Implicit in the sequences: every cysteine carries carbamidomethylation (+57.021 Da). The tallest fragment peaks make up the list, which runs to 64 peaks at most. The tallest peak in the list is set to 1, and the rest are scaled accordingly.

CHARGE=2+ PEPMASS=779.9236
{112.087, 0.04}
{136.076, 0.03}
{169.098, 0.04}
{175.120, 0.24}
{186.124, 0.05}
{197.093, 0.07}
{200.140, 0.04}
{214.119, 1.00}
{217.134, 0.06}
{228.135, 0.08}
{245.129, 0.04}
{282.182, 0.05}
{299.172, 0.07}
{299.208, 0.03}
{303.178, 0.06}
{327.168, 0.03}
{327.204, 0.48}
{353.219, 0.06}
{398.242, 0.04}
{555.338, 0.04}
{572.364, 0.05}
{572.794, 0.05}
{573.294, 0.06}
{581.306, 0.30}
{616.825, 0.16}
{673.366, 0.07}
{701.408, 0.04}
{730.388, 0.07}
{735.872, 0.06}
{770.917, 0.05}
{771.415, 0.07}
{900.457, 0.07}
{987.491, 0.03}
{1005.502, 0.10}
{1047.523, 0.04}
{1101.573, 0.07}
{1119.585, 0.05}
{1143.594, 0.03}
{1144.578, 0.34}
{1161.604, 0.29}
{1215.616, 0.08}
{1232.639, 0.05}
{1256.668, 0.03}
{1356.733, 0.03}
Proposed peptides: {"VNLAPFSEELRQR": "99%"}
Modified residues: none
Chemical formula: C68H111N21O21
Cleavages seen: 8 of 12
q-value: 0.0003
From protein: Apolipoprotein A-I (APOA1, A0A9L0RR06)
Residues: 169-181
Neutral mass: 1557.833 Da
Order not shown by the fragments: P5-E8, L10-R11
Ion assignments:
m/z 112.087: R-NH3 immonium
m/z 169.098: int(AP)
m/z 175.120: y1
m/z 186.124: a2
m/z 197.093: b2-NH3
m/z 200.140: int(NL-CO)
m/z 214.119: b2
m/z 217.134: int(PF-CO)
m/z 228.135: int(NL)
m/z 245.129: int(PF)
m/z 282.182: int(LAP)
m/z 299.172: int(NLA)
m/z 299.208: a3
m/z 303.178: y2
m/z 327.204: b3
m/z 398.242: b4
m/z 555.338: y4-NH3
m/z 572.364: y4
m/z 572.794: y9-NH3^2
m/z 581.306: y9^2
m/z 616.825: y10^2
m/z 673.366: y11^2
m/z 701.408: y5
m/z 730.388: y12^2
m/z 770.917: p-H2O^2
m/z 771.415: p-NH3^2
m/z 900.457: y7-NH3
m/z 1047.523: y8-NH3
m/z 1143.594: y9-H2O
m/z 1144.578: y9-NH3
m/z 1161.604: y9
m/z 1215.616: y10-NH3
m/z 1232.639: y10
m/z 1256.668: b11

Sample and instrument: The sample under study is from Equus caballus. Methodological study optimising the collection and processing of equine synovial fluid for NMR metabolomics and LC-MS/MS proteomics. The proteomics part tests reproducibility of native synovial fluid digestion versus ProteoMiner bead enrichment, on-bead digestion, and the addition of a Lys-C pre-digestion step before trypsin, with replicate digests. The sample: material: synovial fluid; digestion: Lys-C then trypsin. The protease here was trypsin. For these measurements the instrument was Q Exactive.